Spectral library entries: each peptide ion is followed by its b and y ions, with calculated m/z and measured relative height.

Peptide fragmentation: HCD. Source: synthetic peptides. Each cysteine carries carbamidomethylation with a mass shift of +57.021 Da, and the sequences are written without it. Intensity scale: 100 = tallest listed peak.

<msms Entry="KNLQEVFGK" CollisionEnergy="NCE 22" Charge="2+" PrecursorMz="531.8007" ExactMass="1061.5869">
<mzs>147.113 204.134 243.145 351.203 356.229 450.271 467.753 484.288 579.314 613.330 707.372 712.399 820.456 859.467 916.489 934.499</mzs>
<intensities>12 33 8 30 5 15 2 2 12 10 15 18 28 22 12 100</intensities>
<annotation>"y1" "y2" "b2" "y3" "b3" "y4" "y8^2" "b4" "y5" "b5" "y6" "b6" "y7" "b7" "b8" "y8"</annotation>
</msms>

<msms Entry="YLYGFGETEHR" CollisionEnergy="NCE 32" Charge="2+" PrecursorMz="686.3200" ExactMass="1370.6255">
<mzs>175.119 277.155 312.178 364.670 438.204 440.218 441.220 466.715 497.239 542.268 548.246 604.788 671.311 728.332 875.401 931.420 932.422 1095.485 1208.569</mzs>
<intensities>20 54 23 5 15 2 6 16 4 23 29 4 9 68 31 4 99 100 6</intensities>
<annotation>"y1" "b2" "y2" "y6^2" "y7^2" "b3" "y3" "y8^2" "b4" "y4" "y9^2" "y10^2" "y5" "y6" "y7" "b8" "y8" "y9" "y10"</annotation>
</msms>

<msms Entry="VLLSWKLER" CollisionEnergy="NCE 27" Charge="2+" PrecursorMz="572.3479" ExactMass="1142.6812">
<mzs>175.119 213.160 326.244 409.730 417.246 466.272 522.814 545.341 731.420 818.452 931.536</mzs>
<intensities>14 79 14 21 14 100 57 29 29 79 86</intensities>
<annotation>"y1" "b2" "b3" "y6^2" "y3" "y7^2" "y8^2" "y4" "y5" "y6" "y7"</annotation>
</msms>

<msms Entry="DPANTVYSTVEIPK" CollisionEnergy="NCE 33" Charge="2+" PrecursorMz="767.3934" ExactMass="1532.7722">
<mzs>147.113 213.087 244.166 284.124 357.250 398.167 486.292 499.215 585.361 598.283 686.408 761.346 773.440 848.378 936.504 949.426 1035.572 1136.620 1177.537 1250.663 1321.700</mzs>
<intensities>14 41 100 39 15 20 8 20 4 13 6 4 16 2 37 1 15 11 1 11 4</intensities>
<annotation>"y1" "b2" "y2" "b3" "y3" "b4" "y4" "b5" "y5" "b6" "y6" "b7" "y7" "b8" "y8" "b9" "y9" "y10" "b11" "y11" "y12"</annotation>
</msms>